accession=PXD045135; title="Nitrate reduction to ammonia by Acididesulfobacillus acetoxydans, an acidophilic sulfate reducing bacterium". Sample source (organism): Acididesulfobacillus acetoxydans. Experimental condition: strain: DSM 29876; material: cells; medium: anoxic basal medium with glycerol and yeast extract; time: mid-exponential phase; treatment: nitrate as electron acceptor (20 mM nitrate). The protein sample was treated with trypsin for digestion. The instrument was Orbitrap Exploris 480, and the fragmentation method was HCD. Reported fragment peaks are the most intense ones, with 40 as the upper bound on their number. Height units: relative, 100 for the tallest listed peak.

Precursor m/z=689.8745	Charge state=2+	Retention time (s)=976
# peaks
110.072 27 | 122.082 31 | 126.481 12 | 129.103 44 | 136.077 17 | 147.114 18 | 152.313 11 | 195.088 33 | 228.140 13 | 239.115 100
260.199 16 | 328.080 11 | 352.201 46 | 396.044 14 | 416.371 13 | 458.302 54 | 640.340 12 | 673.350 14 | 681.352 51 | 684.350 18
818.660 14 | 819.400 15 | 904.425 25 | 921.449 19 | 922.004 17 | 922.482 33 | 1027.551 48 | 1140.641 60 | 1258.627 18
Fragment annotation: b2 = 239.115; y10 = 1140.641; y4 = 458.302; y9 = 1027.551; b3 = 352.201; y1-18 = 129.103; imm H = 110.072; b8 = 921.449; y1 = 147.114; y2 = 260.199
Candidate: THLSLTH(+15.99)DPTLK
P(correct): 0.35
Neutral mass: 1377.734 Da